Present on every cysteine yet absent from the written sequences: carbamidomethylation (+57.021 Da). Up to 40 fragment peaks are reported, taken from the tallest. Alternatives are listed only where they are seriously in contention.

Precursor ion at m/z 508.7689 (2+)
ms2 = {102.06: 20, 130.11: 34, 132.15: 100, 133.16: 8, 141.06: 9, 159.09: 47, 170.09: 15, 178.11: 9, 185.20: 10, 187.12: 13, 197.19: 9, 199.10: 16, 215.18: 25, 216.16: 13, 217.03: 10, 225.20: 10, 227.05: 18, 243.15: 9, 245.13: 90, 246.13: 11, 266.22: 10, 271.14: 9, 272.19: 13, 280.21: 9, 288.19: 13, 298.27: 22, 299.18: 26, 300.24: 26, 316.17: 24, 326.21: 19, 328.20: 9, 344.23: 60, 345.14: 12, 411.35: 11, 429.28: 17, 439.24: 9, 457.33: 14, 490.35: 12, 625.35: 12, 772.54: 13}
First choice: EDVIWELL
Confidence: 98%
Competing matches: none found
Precursor error: +0.6 ppm | Backbone bonds with an ion: 4 of 7 | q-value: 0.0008 | Specificity: one end was not made by the enzyme
Peak labels: 132.15: y1 | 772.54: y6 | 245.13: b2 | 344.23: b3 | 457.33: b4 | 227.05: b2-H2O | 326.21: b3-H2O | 439.24: b4-H2O | 625.35: b5-H2O | 102.06: a1 | 316.17: a3 | 429.28: a4 | 159.09: imm. W

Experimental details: The digest was prepared with trypsin. Fragmentation technique: HCD. Expect fragment mass errors of up to 0.5 m/z.